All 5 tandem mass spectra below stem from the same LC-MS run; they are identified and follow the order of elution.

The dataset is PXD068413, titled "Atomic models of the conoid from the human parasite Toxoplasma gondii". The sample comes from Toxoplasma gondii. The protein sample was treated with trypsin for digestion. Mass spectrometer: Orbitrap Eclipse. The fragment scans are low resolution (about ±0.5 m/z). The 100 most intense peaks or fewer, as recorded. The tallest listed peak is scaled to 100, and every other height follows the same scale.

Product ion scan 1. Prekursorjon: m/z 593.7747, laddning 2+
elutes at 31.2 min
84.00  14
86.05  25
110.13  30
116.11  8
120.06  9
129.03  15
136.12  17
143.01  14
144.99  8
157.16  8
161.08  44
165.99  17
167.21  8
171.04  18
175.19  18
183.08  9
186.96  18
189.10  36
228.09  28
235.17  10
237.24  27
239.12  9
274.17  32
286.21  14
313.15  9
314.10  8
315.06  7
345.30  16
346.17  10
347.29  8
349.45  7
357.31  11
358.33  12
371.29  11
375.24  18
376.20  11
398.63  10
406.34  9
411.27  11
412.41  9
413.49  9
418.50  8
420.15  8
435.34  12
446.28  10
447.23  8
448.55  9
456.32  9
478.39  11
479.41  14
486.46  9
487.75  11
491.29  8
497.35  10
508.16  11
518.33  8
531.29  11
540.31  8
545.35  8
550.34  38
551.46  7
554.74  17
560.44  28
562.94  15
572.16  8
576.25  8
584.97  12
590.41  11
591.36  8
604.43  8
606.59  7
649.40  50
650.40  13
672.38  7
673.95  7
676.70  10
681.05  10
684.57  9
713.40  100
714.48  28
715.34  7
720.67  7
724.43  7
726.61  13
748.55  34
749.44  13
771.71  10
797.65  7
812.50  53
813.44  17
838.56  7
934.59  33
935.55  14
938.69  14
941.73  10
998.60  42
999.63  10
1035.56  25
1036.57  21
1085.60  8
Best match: TSGEVYDM(+15.99)LR
Reliability: 0.99
PTMs: oxidation on M8 | Molecular formula: C49H79N13O19S | Explained intensity: 37% | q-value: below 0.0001
Peak assignments: y5 (713.40) | y6 (812.50) | a2 (161.08) | y8 (998.60) | y4 (550.34) | b2 (189.10) | y5 13C (714.48) | b3-H2O (228.09) | immonium L/I (86.05) | y1 (175.19) | b2-H2O (171.04) | b4 (375.24) | y6 13C (813.44) | immonium Y (136.12) | precursor-H2O^2+ (584.97) | y3 (435.34) | y5^2+ or b4-H2O (357.31) | y8 13C (999.63) | b5-H2O (456.32) | y1-H2O (157.16) | y9 (1085.60) | a7 (724.43) | y4 13C (551.46)

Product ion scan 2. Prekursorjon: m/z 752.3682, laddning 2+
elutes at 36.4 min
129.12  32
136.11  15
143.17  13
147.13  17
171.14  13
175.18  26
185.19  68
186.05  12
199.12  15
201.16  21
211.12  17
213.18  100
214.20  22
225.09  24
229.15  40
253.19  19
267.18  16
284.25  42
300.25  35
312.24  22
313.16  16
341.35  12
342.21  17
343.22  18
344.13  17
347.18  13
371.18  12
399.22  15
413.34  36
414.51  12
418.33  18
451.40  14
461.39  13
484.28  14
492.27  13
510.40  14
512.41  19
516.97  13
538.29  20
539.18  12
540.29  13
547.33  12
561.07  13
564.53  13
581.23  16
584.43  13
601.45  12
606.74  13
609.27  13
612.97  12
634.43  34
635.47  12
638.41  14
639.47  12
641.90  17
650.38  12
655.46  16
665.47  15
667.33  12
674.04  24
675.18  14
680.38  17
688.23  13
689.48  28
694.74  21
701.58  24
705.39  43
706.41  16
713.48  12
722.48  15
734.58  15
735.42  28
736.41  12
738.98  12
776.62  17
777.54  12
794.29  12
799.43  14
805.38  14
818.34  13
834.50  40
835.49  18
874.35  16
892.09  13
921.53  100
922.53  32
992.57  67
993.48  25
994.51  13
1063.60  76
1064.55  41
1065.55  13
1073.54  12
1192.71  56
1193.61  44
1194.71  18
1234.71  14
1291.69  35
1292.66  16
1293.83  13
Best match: VLVEAASEASEAGDR
Reliability: 0.99
PTMs: none | Molecular formula: C61H102N18O26 | Explained intensity: 45% | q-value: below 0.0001
Peak assignments: y9 (921.53) | b2 (213.18) | y11 (1063.60) | a2 (185.19) | y10 (992.57) | y12 (1192.71) | y12 13C (1193.61) | y7 (705.39) | a3 (284.25) | y11 13C (1064.55) | y8 (834.50) | y13 (1291.69) | y6 (634.43) | y9 13C (922.53) | y1 (175.18) | y10 13C (993.48) | b3 (312.24) | b5 (512.41) | y8 13C (835.49) | y4 (418.33) | y7 13C (706.41) | y13 13C (1292.66) | y9^2+ (461.39) | y3 (347.18) | y5 (547.33) | y6 13C (635.47)

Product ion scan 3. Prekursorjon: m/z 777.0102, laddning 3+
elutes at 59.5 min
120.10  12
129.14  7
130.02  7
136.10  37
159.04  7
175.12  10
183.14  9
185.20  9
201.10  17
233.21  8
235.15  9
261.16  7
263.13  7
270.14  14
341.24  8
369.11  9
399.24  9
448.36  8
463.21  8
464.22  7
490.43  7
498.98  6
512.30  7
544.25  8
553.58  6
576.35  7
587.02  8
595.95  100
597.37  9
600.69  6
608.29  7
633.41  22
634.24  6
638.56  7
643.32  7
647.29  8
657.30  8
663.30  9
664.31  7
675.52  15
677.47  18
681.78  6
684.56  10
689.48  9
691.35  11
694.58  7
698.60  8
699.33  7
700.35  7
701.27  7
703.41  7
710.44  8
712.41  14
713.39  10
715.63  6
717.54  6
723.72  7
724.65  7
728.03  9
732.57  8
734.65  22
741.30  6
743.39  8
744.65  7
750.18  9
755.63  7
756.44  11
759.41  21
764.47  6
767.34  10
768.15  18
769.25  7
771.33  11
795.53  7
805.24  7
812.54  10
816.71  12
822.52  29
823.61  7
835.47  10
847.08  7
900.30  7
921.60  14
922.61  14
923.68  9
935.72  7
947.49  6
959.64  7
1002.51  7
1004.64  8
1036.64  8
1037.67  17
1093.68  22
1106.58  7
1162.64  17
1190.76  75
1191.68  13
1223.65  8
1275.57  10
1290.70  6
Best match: GAIGHFTQM(+15.99)M(+15.99)WDSTTGLGC(+57.02)AR
Reliability: 0.99
PTMs: oxidation on M9, oxidation on M10 and carbamidomethylation on C19 | Molecular formula: C97H149N29O32S3 | Explained intensity: 20% | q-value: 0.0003
Peak assignments: y6 (633.41) | y19^3+ or y7 (734.65) | y13^2+ (759.41) | y10 (1037.67) | y9 (922.61) | immonium F (120.10) | precursor-H2O^3+ (771.33) | b8 (812.54) | y1 (175.12) | b7 (684.56) | y8 (835.47) | y9 13C (923.68) | y11 (1223.65) | b8-NH3 (795.53) | b2 (129.14) | b9 (959.64) | y5 (576.35) | b10 (1106.58) | y6 13C (634.24) | y16^2+ (947.49)

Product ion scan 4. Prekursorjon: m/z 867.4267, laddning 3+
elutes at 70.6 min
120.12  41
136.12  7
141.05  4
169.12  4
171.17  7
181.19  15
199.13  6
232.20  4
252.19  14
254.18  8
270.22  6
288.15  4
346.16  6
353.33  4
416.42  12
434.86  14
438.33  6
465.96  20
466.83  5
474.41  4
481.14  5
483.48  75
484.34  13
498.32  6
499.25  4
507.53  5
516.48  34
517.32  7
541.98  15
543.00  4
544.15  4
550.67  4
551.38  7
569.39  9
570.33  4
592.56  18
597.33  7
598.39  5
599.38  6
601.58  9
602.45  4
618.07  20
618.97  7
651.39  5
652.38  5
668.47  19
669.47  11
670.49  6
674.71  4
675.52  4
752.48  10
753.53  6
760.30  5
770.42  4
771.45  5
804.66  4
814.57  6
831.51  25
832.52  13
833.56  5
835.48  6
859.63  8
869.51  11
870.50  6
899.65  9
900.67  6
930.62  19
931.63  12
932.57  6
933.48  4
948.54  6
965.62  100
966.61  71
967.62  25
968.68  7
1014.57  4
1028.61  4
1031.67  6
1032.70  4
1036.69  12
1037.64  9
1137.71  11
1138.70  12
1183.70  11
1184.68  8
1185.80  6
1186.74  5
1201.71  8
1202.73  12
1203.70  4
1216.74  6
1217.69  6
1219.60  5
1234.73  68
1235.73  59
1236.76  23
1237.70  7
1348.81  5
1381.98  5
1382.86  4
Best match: APASGNAVYVTSTFPTAPPTASYSSR
Reliability: 0.99
PTMs: none | Molecular formula: C115H174N30O39 | Explained intensity: 62% | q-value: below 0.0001
Peak assignments: y9 (965.62) | y9^2+ (483.48) | y9 13C (966.61) | y12 (1234.73) | y12 13C (1235.73) | immonium F (120.12) | b11^2+ (516.48) | b9 (831.51) | b10^2+ (465.96) | y12^2+ (618.07) | b10 (930.62) | b8 (668.47) | y8^2+ (434.86) | b9 13C (832.52) | b9^2+ (416.42) | b10 13C (931.63) | b13-NH3 (1202.73) | y10 (1036.69) | y11 (1137.71) | y10 13C (1037.64) | b13-H2O^2+ (601.58) | b7 (569.39) | b13-H2O (1201.71) | immonium Y (136.12) | b7-H2O (551.38) | y9-NH3 (948.54) | y5 (599.38) | b9-NH3 (814.57) | b6 (498.32) | b11 (1031.67) | y6-H2O (652.38) | y7 (771.45) | b8-NH3 (651.39) | b14-H2O (1348.81) | b11 13C (1032.70) | b13-NH3 13C (1203.70) | b7 13C (570.33) | b11-NH3 (1014.57)

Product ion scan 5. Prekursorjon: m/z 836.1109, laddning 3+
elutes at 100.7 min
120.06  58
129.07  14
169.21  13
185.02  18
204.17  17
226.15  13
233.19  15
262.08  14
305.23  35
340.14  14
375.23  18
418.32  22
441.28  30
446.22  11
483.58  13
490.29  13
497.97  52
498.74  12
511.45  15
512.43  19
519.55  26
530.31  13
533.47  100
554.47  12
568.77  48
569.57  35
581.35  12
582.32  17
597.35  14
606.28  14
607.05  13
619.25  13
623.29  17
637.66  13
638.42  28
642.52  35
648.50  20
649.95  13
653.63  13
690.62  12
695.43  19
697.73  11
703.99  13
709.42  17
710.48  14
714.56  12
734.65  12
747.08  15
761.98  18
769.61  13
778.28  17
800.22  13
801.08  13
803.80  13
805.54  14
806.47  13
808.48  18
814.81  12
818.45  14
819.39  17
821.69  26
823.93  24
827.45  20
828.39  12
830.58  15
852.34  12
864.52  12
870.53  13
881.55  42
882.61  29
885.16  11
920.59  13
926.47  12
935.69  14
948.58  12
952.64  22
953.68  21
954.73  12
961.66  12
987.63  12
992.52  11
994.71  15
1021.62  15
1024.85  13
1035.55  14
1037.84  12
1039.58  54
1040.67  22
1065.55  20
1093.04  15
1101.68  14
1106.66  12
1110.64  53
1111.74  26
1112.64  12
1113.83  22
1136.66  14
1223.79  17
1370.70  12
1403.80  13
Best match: LGEPKDVAALAAFLASDQAGYITGK
Reliability: 0.99
PTMs: none | Molecular formula: C113H180N28O36 | Explained intensity: 43% | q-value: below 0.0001
Peak assignments: b11^2+ (533.47) | immonium F (120.06) | y10 (1039.58) | y11 (1110.64) | b10^2+ (497.97) | b12^2+ (568.77) | b9 (881.55) | y3 (305.23) | b13^2+ (642.52) | b9^2+ (441.28) | b9 13C (882.61) | y6 (638.42) | y11 13C (1111.74) | y10 13C (1040.67) | y9 (952.64) | y4 (418.32) | y2 (204.17) | b16^2+ (778.28) | y12 (1223.79) | y7 (709.42) | b10 (994.71) | b12 (1136.66) | b22^2+ (1101.68) | y5 (581.35) | b9-NH3 (864.52) | y13 (1370.70) | b15^2+ (734.65)